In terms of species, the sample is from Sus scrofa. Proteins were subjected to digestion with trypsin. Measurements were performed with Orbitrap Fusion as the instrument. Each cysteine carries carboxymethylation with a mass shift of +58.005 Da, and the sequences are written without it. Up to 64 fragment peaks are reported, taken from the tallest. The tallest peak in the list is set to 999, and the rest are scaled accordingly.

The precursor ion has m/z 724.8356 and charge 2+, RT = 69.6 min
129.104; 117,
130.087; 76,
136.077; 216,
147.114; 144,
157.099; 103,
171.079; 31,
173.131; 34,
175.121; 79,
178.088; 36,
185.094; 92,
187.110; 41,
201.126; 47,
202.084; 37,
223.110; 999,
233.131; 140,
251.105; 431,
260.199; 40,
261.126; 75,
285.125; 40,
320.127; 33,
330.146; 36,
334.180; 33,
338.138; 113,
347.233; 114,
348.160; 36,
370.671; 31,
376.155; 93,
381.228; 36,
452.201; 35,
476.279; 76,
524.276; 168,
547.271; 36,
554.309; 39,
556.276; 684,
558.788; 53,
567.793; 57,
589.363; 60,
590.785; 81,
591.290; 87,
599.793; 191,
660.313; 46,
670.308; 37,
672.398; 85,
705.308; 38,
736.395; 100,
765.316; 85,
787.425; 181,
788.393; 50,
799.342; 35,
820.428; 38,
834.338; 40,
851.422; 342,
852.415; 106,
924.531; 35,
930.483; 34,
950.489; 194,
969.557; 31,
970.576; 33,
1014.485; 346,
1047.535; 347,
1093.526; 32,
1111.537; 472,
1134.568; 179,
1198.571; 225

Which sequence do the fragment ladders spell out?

The 2+ precursor at m/z 724.8356 corresponds to a neutral mass of 1447.657 Da.

y ions, from the C-terminus, starting at water plus a proton (19.018):
y1 147.114: +128.096 = K
y2 260.199: +113.085 = L/I
y3 347.233: +87.034 = S
y4 476.279: +129.046 = E
y5 589.363: +113.084 = L/I
y6 736.395: +147.032 = M(+15.99)
y7 851.422: +115.027 = D
y8 1014.485: +163.063 = Y
y9 1111.537: +97.052 = P
y10 1198.571: +87.034 = S
Step from the last y ion to MH+: 250.09 = perhaps S + Y (order unknown)

Reading from the N-terminal end, the b series starts at a proton (1.007):
b2 251.105: +250.098 = perhaps S + Y (order unknown)
b3 338.138: +87.033 = S

Sequence with mass gaps: <250.098>SPYDM(+15.99)LESLK. L is written for L/I.

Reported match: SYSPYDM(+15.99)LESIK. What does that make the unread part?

250.098 = SY (calculated 250.095)
Whole peptide: calculated 1447.654 Da, measured 1447.657.

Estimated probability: 0.99
Ion assignments: y1 = 147.114; y2 = 260.199; y3 = 347.233; y4 = 476.279; y5 = 589.363; y6 = 736.395; y7 = 851.422; y8 = 1014.485; y9 = 1111.537; y9^2 = 556.276; y10 = 1198.571; y10^2 = 599.793; b2 = 251.105; b3 = 338.138; y1-18 = 129.104; y1-17 = 130.087; y6-64 = 672.398; y7-64 = 787.425; y8-64 = 950.489; y9-18 = 1093.526; y9-64^2 = 524.276; y9-18^2 = 547.271; y10-64^2 = 567.793; y10-18^2 = 590.785; b3-18 = 320.127; a2 = 223.110; internal SP-28 = 157.099; internal SI-28 = 173.131; internal SP = 185.094; internal SI = 201.126; internal PY-28 = 233.131; internal PY = 261.126; internal YSP-18 = 330.146; internal YSP = 348.160; internal PYD = 376.155; internal PYDM(+15.99)LE = 765.316; Y immonium = 136.077; y10-18^2 13C = 591.290